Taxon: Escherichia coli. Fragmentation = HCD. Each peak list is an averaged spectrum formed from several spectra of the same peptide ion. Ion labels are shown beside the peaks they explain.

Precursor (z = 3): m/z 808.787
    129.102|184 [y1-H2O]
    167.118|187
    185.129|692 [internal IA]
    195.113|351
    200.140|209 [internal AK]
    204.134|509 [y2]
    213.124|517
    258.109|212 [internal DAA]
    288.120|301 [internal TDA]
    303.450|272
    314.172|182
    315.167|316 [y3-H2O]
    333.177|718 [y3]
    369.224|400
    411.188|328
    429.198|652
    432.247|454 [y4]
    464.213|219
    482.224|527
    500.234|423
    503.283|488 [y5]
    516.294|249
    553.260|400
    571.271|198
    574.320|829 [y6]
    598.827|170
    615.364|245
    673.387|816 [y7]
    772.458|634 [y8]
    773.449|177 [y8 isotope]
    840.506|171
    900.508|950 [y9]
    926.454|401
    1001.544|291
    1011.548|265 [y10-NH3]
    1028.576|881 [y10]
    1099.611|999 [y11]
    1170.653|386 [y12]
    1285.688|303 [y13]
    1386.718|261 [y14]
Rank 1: SGLNIIAAKGLTDAAQQVVAAVEGK, 99%
Calculated monoisotopic mass: 2423.3384 Da | Intensity explained: 63% | Source protein: Succinate--CoA ligase [ADP-forming] subunit beta (sucC, P0A836) | Position in protein: 364-388